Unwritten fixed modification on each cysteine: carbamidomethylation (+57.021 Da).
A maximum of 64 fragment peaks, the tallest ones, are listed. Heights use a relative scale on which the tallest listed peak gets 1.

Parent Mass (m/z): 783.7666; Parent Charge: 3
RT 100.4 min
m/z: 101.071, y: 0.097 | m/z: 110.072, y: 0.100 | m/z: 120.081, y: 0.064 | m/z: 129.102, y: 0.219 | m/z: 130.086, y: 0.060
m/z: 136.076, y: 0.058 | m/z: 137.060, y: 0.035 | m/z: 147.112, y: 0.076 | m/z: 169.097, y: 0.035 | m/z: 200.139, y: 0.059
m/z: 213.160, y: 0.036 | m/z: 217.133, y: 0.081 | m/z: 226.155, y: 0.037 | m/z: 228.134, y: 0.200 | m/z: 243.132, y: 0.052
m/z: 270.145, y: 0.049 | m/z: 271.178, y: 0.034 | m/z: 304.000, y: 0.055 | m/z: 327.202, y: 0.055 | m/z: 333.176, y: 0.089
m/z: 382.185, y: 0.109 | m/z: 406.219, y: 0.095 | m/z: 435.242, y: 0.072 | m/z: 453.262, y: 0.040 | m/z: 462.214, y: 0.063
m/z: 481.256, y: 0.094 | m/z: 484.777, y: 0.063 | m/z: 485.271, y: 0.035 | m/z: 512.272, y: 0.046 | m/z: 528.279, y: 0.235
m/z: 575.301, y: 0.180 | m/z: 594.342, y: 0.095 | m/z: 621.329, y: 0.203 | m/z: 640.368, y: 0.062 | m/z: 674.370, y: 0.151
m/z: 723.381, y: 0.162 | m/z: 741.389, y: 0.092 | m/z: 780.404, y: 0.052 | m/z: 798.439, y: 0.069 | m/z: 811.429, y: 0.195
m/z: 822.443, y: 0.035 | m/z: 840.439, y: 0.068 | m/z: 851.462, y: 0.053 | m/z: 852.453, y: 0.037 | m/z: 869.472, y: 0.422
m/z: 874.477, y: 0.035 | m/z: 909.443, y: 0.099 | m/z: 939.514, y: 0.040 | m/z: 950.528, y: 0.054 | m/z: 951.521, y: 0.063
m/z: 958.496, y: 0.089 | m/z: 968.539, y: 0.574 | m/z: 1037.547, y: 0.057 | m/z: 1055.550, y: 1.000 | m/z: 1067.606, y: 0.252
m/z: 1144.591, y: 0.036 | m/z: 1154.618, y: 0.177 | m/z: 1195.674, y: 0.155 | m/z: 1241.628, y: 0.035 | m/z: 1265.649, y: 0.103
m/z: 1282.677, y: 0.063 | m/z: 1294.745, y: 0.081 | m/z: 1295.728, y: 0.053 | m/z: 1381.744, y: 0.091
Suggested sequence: KPATLETGAVVQVPFHVLEGEK [0.99]
Elemental formula: C107H173N27O32
Error: +1.7 ppm
Share of listed intensity explained: 85%
Cleavages seen: 15 of 21
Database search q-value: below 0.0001
Precursor neutral mass: 2348.278 Da
Order not fixed by the main ion series: K1-P2, A3-E6, T7-G8, G20-E21
Fragment assignments: 101.071: immonium Q | 110.072: immonium H | 120.081: immonium F | 129.102: y1-H2O | 130.086: y1-NH3 | 147.112: y1 | 169.097: internal PA | 200.139: internal VQ-CO | 213.160: internal VL | 226.155: b2 | 228.134: internal VQ | 243.132: internal LE | 270.145: internal PAT | 327.202: internal VVQ | 333.176: y3 | 382.185: internal PFH | 406.219: y7²⁺ | 435.242: b9²⁺ | 462.214: y4 | 481.256: internal VPFH | 484.777: b10²⁺ | 512.272: internal PATLE | 528.279: y9²⁺ | 575.301: y5 | 594.342: internal PFHVL | 640.368: b6 | 674.370: y6 | 723.381: internal PFHVLE | 798.439: b8 | 811.429: y7 | 851.462: b9-H2O | 852.453: b9-NH3 | 869.472: b9 | 950.528: b10-H2O | 951.521: b10-NH3 | 958.496: y8 | 968.539: b10 | 1037.547: y9-H2O | 1055.550: y9 | 1067.606: b11 | 1154.618: y10 | 1195.674: b12 | 1265.649: y11-NH3 | 1282.677: y11 | 1294.745: b13 | 1381.744: y12

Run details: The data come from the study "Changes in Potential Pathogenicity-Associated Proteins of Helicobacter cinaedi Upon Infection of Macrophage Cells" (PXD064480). Source organism: Helicobacter cinaedi CCUG 18818 = ATCC BAA-847. Proteome of Helicobacter cinaedi strain BAA-847 was profiled under standard culture conditions and after 24 h infection of M1-type macrophages derived from donor blood, to find proteins linked to pathogenicity and foam cell formation. Experimental condition: strain: ATCC BAA-847. Proteins were proteolysed with trypsin. What were the spectra measured on? Q Exactive HF.